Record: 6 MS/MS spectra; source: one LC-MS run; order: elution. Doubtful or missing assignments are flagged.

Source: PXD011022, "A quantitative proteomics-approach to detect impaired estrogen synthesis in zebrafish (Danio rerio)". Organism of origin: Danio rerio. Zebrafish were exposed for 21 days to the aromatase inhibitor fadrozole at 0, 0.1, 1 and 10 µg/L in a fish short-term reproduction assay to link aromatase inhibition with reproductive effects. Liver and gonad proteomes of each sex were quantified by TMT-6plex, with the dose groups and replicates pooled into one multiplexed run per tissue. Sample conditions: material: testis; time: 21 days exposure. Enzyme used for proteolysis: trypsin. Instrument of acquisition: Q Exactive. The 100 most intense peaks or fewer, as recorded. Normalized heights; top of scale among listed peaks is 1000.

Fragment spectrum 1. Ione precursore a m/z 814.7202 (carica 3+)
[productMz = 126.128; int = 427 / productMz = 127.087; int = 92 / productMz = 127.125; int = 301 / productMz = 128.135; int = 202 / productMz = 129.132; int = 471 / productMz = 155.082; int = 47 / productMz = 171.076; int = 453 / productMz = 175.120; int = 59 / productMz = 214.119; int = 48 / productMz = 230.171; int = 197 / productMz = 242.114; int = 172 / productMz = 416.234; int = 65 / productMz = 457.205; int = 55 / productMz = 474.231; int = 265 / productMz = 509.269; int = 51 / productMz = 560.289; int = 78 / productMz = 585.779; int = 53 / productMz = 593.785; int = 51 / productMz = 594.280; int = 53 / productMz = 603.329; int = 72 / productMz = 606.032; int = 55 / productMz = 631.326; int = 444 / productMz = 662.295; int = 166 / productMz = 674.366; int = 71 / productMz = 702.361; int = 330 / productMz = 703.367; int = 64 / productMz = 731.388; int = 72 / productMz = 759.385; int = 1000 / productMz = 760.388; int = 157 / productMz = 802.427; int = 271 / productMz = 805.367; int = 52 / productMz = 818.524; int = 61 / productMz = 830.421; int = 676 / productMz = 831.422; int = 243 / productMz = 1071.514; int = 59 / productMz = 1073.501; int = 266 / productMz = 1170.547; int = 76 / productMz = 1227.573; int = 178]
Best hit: (tmt)-GESGAAGAP(ox)GAQGP(ox)P(ox)GLQGMP(ox)GER
Probability: 0.70
Alternative assignments: something unlisted (prob. 0.30)
Annotated peaks: 126.128 is reporter ion, 127.125 is reporter ion, 128.135 is reporter ion, 129.132 is reporter ion, 171.076 is int. P(ox)G, 175.120 is y1, 230.171 is tag ion, 242.114 is int. GAP(ox), 416.234 is b2, 457.205 is y4-NH3, 474.231 is y4, 560.289 is b4, 593.785 is y11^2, 603.329 is a5, 631.326 is b5, 662.295 is y6, 674.366 is a6, 702.361 is b6, 703.367 is b6 M+1, 731.388 is a7, 759.385 is b7, 760.388 is b7 M+1, 802.427 is a8, 830.421 is b8, 831.422 is b8 M+1, 1071.514 is b11, 1073.501 is y10

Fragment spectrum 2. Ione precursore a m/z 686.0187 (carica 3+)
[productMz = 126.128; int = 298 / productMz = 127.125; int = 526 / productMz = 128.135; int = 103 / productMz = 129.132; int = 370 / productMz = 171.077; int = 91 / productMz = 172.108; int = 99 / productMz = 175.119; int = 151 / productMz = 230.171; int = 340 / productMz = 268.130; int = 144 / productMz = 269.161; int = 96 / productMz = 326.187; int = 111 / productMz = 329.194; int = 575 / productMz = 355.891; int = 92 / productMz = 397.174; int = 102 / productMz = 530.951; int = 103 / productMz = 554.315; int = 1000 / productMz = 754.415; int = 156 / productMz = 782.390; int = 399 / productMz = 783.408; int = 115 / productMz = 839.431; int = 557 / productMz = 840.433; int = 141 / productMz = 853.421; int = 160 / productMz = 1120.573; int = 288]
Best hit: (tmt)-GPP(ox)GPMGPPGLAGPP(ox)GEPGR
Probability: 0.35
Alternative assignments: something unlisted (prob. 0.65)
Annotated peaks: 126.128 is reporter ion, 127.125 is reporter ion, 128.135 is reporter ion, 129.132 is reporter ion, 171.077 is int. P(ox)G, 175.119 is y1, 230.171 is tag ion, 268.130 is int. PP(ox)G, 329.194 is y3, 397.174 is int. PP(ox)GE, 554.315 is b4, 839.431 is b7, 840.433 is b7 M+1, 853.421 is y9, 1120.573 is y12

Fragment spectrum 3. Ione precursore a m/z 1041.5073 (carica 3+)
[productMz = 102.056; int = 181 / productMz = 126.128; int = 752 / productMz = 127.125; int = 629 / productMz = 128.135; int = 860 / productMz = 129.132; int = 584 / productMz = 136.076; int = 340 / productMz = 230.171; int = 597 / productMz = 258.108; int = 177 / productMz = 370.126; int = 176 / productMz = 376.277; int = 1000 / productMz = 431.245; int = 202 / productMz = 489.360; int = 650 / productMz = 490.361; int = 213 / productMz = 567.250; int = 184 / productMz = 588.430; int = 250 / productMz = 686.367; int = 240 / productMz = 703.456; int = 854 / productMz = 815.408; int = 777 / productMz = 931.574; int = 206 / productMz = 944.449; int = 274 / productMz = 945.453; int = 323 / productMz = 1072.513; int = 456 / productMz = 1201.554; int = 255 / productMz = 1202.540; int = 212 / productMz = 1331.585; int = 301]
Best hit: (tmt)-NSGPTEEQEEC(cam)SVGAYYSTVDVIK(tmt) isolated at M+2
Probability: 0.90
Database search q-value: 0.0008; Source protein: ferroxidase (cp, Q7ZU12); Residues: 877-900
Annotated peaks: 102.056 is imm. E, 126.128 is reporter ion, 127.125 is reporter ion, 128.135 is reporter ion, 129.132 is reporter ion, 136.076 is imm. Y, 230.171 is tag ion, 258.108 is int. EQ, 376.277 is y1, 431.245 is b2, 489.360 is y2, 490.361 is y2 M+1, 588.430 is y3, 686.367 is b5, 703.456 is y4, 815.408 is b6, 944.449 is b7, 945.453 is b7 M+1, 1072.513 is b8, 1201.554 is b9

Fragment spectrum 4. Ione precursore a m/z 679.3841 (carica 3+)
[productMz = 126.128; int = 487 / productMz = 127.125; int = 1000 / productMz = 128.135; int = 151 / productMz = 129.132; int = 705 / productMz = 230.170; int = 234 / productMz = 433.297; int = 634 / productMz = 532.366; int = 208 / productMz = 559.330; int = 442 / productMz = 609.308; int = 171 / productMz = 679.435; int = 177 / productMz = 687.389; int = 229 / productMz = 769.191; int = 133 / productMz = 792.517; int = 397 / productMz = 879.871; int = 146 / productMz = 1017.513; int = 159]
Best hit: (tmt)-ITDQTNDNILFVGK(tmt)
Probability: 0.90
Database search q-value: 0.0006
Annotated peaks: 126.128 is reporter ion, 127.125 is reporter ion, 128.135 is reporter ion, 129.132 is reporter ion, 230.170 is tag ion, 433.297 is y2, 532.366 is y3, 559.330 is b3, 687.389 is b4, 792.517 is y5, 1017.513 is b7

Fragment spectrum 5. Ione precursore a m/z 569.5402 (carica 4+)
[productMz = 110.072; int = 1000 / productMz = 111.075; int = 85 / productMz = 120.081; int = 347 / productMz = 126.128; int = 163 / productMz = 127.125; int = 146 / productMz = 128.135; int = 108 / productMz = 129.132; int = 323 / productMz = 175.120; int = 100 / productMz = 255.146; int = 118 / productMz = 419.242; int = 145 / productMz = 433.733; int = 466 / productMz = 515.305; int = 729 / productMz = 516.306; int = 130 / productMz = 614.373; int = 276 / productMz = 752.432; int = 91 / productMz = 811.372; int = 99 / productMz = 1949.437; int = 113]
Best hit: (tmt)-GLDVHDITHVFNYDFPR isolated at M+1
Probability: 0.90
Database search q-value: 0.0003; Source protein: RNA helicase (ddx43, B8A609); Residues: 586-602
Annotated peaks: 110.072 is imm. H, 111.075 is imm. H M+1, 120.081 is imm. F, 126.128 is reporter ion, 127.125 is reporter ion, 128.135 is reporter ion, 129.132 is reporter ion, 175.120 is y1, 255.146 is y2-NH3, 419.242 is y3, 433.733 is b6^2, 515.305 is b3, 516.306 is b3 M+1, 614.373 is b4, 811.372 is y6

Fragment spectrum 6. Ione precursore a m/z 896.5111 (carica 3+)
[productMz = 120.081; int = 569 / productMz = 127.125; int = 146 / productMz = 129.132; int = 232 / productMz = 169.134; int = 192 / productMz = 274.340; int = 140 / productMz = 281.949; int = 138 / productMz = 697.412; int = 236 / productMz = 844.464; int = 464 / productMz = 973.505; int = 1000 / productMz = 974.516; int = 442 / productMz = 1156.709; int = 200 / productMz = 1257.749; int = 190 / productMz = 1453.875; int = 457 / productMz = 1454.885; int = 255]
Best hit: (tmt)-AELATEEFIPVTPILEGFVILR isolated at M+1
Probability: 0.60
Alternative assignments: something unlisted (prob. 0.40)
Annotated peaks: 120.081 is imm. F, 127.125 is reporter ion, 129.132 is reporter ion, 697.412 is b5-H2O, 844.464 is b6, 973.505 is b7, 974.516 is b7 M+1, 1156.709 is y10, 1257.749 is y11, 1453.875 is y13, 1454.885 is y13 M+1